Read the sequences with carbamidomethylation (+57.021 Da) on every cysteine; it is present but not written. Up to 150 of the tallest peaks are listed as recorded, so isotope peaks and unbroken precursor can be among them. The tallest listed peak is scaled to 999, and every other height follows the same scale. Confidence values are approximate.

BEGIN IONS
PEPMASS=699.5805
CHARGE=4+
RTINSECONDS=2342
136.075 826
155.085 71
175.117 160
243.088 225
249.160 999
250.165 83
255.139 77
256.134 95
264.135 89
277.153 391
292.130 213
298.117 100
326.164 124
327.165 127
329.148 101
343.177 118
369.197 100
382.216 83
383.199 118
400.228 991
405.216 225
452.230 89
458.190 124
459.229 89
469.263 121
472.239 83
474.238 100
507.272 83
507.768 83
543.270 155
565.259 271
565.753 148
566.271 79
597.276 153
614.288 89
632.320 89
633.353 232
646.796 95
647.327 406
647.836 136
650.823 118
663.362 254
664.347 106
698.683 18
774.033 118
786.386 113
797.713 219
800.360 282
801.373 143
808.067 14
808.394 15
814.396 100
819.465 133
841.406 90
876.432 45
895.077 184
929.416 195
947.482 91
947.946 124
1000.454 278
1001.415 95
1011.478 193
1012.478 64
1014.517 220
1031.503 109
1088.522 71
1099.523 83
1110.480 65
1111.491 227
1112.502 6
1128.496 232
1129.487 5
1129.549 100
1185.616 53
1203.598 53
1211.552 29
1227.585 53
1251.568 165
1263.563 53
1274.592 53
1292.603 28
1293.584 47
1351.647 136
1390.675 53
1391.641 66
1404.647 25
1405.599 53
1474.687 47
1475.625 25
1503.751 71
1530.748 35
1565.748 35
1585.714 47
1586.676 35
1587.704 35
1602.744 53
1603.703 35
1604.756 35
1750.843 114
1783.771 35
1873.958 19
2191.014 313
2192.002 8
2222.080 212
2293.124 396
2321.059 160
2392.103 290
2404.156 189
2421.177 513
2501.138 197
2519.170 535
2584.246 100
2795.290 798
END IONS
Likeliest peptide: LYQAEWRPASSDVYPDRPPS(ph)PGAR
Confidence: 99%
PTMs: phosphorylation on S20
Formula: C121H180N35O40P
Calculated mass: 2794.2864 Da
Error: +2.3 ppm
Bond coverage: 11 of 23
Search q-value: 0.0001
Fragment assignments:
m/z 175.12: y1
m/z 400.23: y4
m/z 459.23: y8 2+
m/z 565.26: y10 2+
m/z 1292.60: y11
m/z 646.80: y11 2+
m/z 1391.64: y12
m/z 2191.01: y19
m/z 774.03: y20 3+
m/z 797.71: y21 3+
m/z 2519.17: y22
m/z 277.15: b2
m/z 405.22: b3
m/z 947.48: b7
m/z 474.24: b7 2+
m/z 1404.65: b12
m/z 1503.75: b13
m/z 383.20: y4-NH3
m/z 469.26: y5-H3PO4
m/z 663.36: y7-H3PO4
m/z 819.47: y8-H3PO4
m/z 1111.49: y10-H2O
m/z 1274.59: y11-H2O
m/z 647.33: y12-H3PO4 2+
m/z 1750.84: y17-H3PO4
m/z 2222.08: y20-H3PO4
m/z 2293.12: y21-H3PO4
m/z 2421.18: y22-H3PO4
m/z 2501.14: y22-H2O
m/z 1251.57: y22-NH3 2+
m/z 2584.25: y23-H3PO4
m/z 249.16: a2
m/z 2795.29: p
m/z 264.14: int(YQ-CO)
m/z 292.13: int(YQ)
m/z 329.15: int(QAE)
m/z 458.19: int(PASSD)
m/z 543.27: int(AEWR)
m/z 136.08: immonium Y
m/z 250.17: a2 isotope
m/z 1112.50: y10-H2O isotope
m/z 2192.00: y19 isotope

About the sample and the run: Recorded for this sample: organism: Physcomitrella patens. The enzyme used for digestion was trypsin. Which instrument? TripleTOF 5600.